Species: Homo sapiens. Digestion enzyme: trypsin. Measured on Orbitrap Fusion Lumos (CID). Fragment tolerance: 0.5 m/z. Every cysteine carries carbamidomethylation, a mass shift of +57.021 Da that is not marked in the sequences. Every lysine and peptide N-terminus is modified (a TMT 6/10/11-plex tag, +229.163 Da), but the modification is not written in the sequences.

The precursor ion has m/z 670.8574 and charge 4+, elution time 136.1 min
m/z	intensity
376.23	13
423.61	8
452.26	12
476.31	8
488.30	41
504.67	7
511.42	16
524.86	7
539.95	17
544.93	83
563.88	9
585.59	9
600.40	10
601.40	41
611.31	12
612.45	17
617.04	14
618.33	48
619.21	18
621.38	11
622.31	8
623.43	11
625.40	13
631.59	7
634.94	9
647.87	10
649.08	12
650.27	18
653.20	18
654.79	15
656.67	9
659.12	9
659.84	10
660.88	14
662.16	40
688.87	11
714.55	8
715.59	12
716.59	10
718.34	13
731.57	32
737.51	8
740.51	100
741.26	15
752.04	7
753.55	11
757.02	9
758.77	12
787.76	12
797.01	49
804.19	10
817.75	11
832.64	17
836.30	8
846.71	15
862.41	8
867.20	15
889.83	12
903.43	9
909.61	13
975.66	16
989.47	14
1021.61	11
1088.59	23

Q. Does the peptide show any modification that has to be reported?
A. Yes. What should be reported: oxidation on M13.

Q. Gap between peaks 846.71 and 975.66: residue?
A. Gap of 128.95 observed, consistent with residue mass 129.04 for glutamate (E).

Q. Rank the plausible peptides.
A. LLYVQELLEDGQM(ox)DQFHK
Match probability: 0.99

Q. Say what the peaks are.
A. y1 (376.23), y5 (903.43), y8++ (618.33), y10++ (740.51), y11++ (797.01), b4 (718.34), b5 (846.71), b6 (975.66), b7 (1088.59), b7++ (544.93), b11++ (752.04), b13++ (889.83), y10-H2O++ (731.57), b10-H2O++ (714.55), b3-H2O or b8++ (601.40)

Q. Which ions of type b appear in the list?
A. b4, b5, b6, b7, b11 and b13.

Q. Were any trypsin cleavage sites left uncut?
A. No site was missed.

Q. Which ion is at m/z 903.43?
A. m/z 903.43 is assigned as y5, that is, the last 5 residues (DQFHK), charge 1+.

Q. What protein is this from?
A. Actin-related protein 5 (ACTR5, Q9H9F9), residues 327 to 344.